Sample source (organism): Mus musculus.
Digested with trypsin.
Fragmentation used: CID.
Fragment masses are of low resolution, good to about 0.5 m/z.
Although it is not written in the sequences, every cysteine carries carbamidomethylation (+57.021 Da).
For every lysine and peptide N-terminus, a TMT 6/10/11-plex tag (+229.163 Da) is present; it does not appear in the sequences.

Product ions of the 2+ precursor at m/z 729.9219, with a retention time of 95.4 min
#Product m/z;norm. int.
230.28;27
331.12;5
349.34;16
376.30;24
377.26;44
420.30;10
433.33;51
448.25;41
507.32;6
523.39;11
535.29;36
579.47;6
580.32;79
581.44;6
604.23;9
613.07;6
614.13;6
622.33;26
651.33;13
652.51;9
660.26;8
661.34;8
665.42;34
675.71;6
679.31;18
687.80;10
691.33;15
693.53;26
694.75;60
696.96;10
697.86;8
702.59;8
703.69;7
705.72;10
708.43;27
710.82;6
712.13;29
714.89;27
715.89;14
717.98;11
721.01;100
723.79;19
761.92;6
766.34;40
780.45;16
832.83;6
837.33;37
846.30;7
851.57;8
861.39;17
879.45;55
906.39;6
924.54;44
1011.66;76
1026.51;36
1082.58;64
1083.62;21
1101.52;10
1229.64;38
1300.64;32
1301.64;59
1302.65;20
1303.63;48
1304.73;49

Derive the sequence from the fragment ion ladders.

Precursor: m/z 729.9219; charge: 2+; neutral mass: 1457.829 Da.

y series, reading in from the C-terminus, initial value water plus a proton (19.018):
y1 376.30: +357.28 = K(+229.16)
y2 433.33: +57.03 = G
y3 580.32: +146.99 = F
y4 693.53: +113.21 = L/I
y5 780.45: +86.92 = S
y6 837.33: +56.88 = G
y7 924.54: +87.21 = S
y8 1011.66: +87.12 = S
y9 1082.58: +70.92 = A
Difference between MH+ and the last y ion: 376.26 = F with the terminal +229.16

The b-ion series, read from the N-terminus, with a start of 1.007 (one proton):
b1 377.26: +376.25 = F with the terminal +229.16
b2 448.25: +70.99 = A
b3 535.29: +87.04 = S
b4 622.33: +87.04 = S
b5 679.31: +56.98 = G
b6 766.34: +87.03 = S
b7 879.45: +113.11 = L/I
b8 1026.51: +147.06 = F
Last b ion to MH+ minus water: 414.32 = a gap consistent with G + K(+229.16)

Record: peptide FASSGSIFGK, matched; mass 1457.828 Da, calculated. These steps cannot tell L from I.

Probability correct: 99%
Interpreted peaks:
| m/z | ion |
|---|---|
| 721.01 | precursor-18^2 |
| 580.32 | y3 |
| 1011.66 | y8 |
| 1082.58 | y9 |
| 879.45 | b7 |
| 433.33 | y2 |
| 377.26 | b1 |
| 924.54 | y7 |
| 448.25 | b2 |
| 766.34 | b6 |
| 837.33 | y6 |
| 535.29 | b3 |
| 1026.51 | b8 |
| 622.33 | b4 |
| 693.53 | y4 |
| 376.30 | y1 |
| 679.31 | b5 |
| 861.39 | b7-18 |
| 349.34 | a1 |
| 780.45 | y5 |
| 651.33 | a5 |
| 420.30 | a2 |
| 604.23 | b4-18 |
| 851.57 | a7 |
| 906.39 | y7-18 |
| 581.44 | y3 isotope |
| 507.32 | a3 |